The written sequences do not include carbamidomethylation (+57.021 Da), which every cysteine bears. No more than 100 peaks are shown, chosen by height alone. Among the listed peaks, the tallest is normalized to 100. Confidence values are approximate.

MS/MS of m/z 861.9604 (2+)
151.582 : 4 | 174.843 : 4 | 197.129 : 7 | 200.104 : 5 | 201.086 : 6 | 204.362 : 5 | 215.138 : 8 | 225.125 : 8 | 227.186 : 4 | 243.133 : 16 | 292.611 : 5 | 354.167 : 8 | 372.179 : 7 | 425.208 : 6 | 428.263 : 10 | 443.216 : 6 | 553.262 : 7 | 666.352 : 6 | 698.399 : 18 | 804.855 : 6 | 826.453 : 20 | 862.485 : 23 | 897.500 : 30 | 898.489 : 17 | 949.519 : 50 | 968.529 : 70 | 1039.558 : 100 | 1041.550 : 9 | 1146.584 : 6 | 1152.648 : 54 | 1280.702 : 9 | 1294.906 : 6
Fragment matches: 428.263 -> y4, 698.399 -> y7, 826.453 -> y8, 897.500 -> y9, 968.529 -> y10, 1039.558 -> y11, 1152.648 -> y12, 1280.702 -> y13, 243.133 -> b2, 372.179 -> b3, 443.216 -> b4, 225.125 -> b2-H2O, 354.167 -> b3-H2O, 425.208 -> b4-H2O, 553.262 -> b5-H2O, 666.352 -> b6-H2O, 215.138 -> a2, 197.129 -> int(PV), 200.104 -> int(AQ), 201.086 -> int(EA)
Interpretation: ELEAQLAAAQGNVGPVR
Probability correct: 0.99
Runners-up: -
Intensity explained: 74%
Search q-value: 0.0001
Observed mass: 1721.906 Da
Stretches of unproven order: E1-L2, G11-V13, G14-R17

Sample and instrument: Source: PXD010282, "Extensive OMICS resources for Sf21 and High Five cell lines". Species listed for the study: Spodoptera frugiperda and Trichoplusia ni. Sample conditions: strain: High Five; material: cells; extract: tryptic peptides, high pH reversed-phase prefractionated; method: MaxQuant Andromeda peak list, HCD FTMS. Proteolytic enzyme: trypsin. Processing: isotope clusters collapsed and converted to charge 1; other peaks left as measured.